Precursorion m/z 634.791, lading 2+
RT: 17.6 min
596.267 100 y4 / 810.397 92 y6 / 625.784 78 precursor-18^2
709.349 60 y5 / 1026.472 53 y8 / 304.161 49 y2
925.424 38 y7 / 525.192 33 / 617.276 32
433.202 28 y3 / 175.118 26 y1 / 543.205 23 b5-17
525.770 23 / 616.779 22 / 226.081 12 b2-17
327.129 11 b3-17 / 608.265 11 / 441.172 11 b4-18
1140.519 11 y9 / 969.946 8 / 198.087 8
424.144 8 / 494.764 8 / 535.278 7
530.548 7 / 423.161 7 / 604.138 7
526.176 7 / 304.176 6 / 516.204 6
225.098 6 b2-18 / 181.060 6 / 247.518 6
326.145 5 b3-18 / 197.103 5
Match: QNTDTLYEER, probability 99%
PTMs: none | Formula: C52H81N15O22 | Calculated mass: 1267.5681 Da | Explained intensity: 74% | Organism: Spironucleus salmonicida | Residues whose order the peaks leave open: none

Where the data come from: Organism of origin: Spironucleus salmonicida. Sample details: extract: native anti-HA co-immunoprecipitation eluate. The sample was digested using trypsin. Source instrument: Orbitrap Fusion Lumos.